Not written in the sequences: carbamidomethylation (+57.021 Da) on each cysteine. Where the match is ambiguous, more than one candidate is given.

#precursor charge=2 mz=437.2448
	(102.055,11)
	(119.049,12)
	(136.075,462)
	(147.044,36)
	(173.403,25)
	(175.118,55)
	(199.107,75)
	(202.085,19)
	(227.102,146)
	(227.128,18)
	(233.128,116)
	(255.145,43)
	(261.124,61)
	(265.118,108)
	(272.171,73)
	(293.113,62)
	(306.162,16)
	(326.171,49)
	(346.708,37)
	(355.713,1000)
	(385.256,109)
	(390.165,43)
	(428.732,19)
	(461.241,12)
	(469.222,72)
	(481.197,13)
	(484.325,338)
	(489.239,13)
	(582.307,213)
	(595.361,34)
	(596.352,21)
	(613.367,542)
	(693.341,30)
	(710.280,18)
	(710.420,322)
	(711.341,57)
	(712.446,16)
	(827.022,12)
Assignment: YPEVLPR (very strong, 99%)
Modified residues: none | Molecular formula: C41H64N10O11 | Theoretical neutral mass: 872.4756 Da | Intensity explained: 83% | Cleavages seen: 6 of 6 | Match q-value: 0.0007 | Protein: Miniconductance mechanosensitive channel MscM (mscM, A0A0D8FUT0) | Position in protein: 333-339
Fragment assignments:
m/z 102.06: immonium E
m/z 136.08: immonium Y
m/z 175.12: y1
m/z 199.11: internal PE-CO
m/z 227.10: internal PE
m/z 233.13: a2
m/z 255.15: y2-NH3
m/z 261.12: b2
m/z 272.17: y2
m/z 326.17: internal PEV
m/z 346.71: y6-H2O++
m/z 355.71: y6++
m/z 385.26: y3
m/z 390.17: b3
m/z 428.73: precursor-NH3++
m/z 461.24: a4
m/z 484.33: y4
m/z 489.24: b4
m/z 595.36: y5-H2O
m/z 613.37: y5
m/z 710.42: y6

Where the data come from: Taxonomy: Ferrimicrobium acidiphilum DSM 19497. The sample: strain: DSM 19497; material: cells. The peptides come from proteins digested with trypsin. MS instrument: Orbitrap Fusion | fragmentation: HCD.